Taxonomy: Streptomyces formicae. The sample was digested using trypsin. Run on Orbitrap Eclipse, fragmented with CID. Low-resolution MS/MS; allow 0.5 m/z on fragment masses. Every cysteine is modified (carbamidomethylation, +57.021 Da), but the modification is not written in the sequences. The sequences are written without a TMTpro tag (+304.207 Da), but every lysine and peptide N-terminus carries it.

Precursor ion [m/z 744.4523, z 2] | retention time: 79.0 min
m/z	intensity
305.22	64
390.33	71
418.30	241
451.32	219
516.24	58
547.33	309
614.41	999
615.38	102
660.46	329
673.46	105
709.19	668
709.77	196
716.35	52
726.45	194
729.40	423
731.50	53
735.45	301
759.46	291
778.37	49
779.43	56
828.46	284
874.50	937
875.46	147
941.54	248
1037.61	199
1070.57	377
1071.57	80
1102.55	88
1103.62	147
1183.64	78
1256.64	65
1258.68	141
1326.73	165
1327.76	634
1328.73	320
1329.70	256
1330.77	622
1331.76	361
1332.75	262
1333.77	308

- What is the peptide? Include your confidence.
  LELVDYK
Reliability: firm
Could also be: n/a

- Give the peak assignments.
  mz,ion
614.41,y2
874.50,b5
729.40,y3
1070.57,y6
660.46,b3
547.33,b2
735.45,p-H2O++
759.46,b4
828.46,y4
941.54,y5
418.30,b1
451.32,y1
1037.61,b6
875.46,b5 isotope
615.38,y2 isotope
1071.57,y6 isotope
390.33,a1
731.50,a4

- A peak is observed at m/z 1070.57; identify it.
  m/z 1070.57 is identified as y6, representing the last 6 residues (ELVDYK), charge 1+.

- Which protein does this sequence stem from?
  Citramalate synthase (J4032_07955, A0ABY3WFY2), residues 468 to 474 (not unique: other genes encoding it, 1).